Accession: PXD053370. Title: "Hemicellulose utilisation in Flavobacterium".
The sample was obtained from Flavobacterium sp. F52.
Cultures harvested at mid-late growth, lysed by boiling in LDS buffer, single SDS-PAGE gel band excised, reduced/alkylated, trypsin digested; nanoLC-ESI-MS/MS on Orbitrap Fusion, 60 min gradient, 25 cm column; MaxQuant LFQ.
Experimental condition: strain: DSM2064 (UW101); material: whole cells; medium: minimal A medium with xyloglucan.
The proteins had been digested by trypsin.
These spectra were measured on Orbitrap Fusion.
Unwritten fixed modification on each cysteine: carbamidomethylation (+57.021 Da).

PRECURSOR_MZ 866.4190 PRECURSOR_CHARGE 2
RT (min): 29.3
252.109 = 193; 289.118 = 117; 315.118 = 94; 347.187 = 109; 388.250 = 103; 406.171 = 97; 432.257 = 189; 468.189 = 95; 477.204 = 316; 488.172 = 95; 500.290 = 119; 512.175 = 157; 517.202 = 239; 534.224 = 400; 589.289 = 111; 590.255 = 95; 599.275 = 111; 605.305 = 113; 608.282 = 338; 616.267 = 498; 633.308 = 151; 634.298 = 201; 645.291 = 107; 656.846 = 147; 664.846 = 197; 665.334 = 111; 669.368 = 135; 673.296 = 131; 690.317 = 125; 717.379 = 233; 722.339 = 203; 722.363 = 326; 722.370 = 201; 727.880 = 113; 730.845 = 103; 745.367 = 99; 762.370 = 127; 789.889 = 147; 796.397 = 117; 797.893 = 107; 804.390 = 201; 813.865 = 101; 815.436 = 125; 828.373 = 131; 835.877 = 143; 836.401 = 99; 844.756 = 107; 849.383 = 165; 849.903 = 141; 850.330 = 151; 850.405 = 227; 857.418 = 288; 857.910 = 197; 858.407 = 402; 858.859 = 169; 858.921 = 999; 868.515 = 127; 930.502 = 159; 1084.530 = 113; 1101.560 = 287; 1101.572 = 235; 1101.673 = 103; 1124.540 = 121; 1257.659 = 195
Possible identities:
  HNLQDSFEASSEVLR (90%)
Modifications: none
Theoretical neutral mass: 1730.8224 Da
Error: +0.6 ppm
Bond coverage: 4 of 14
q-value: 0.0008
Precursor neutral mass: 1730.823 Da
Residues the ladder does not order: L3-D5, S6-E12, V13-R15
Ions assigned: precursor-17(2+) isotope (858.407); b5 (608.282); b8-18(2+) (477.204); precursor-18(2+) (857.418); precursor-17(2+) (857.910); b2 (252.109); b12(2+) (673.296); y10 (1124.540); b3-18 (347.187); y14(2+) (797.893)